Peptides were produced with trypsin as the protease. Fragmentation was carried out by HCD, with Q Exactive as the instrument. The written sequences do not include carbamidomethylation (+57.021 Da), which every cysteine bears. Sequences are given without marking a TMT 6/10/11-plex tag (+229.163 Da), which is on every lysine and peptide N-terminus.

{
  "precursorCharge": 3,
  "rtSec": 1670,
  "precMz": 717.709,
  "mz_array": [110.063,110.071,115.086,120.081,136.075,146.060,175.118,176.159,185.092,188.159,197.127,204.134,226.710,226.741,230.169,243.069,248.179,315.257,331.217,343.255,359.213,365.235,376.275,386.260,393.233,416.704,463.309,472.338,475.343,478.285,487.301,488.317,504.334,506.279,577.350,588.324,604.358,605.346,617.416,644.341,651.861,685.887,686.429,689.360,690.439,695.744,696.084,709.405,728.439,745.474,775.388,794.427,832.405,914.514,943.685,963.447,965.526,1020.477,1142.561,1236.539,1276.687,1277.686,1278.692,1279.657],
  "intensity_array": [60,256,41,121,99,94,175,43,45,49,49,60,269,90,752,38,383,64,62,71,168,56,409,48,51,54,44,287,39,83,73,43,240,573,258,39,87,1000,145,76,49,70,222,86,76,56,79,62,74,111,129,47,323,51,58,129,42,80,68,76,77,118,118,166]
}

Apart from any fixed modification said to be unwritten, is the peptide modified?
No, nothing to report.

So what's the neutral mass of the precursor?
Taking the proton mass 1.00728 off the m/z and then multiplying by 3 gives 2150.105 Da.

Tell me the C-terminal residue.
The residue is lysine (K).

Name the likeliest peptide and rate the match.
  GVEEMGMGSEAVQLQK: secure

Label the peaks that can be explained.
376.275 is y1, 504.334 is y2, 617.416 is y3, 745.474 is y4, 386.260 is b2, 644.341 is b4, 775.388 is b5, 832.405 is b6, 963.447 is b7, 1020.477 is b8, 1236.539 is b10, 487.301 is a3, 230.169 is tag ion

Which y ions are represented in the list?
y1, y2, y3 and y4.

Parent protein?
Pentatricopeptide repeat-containing protein At1g08610 (At1g08610, Q9FRS4), residues 533 to 548.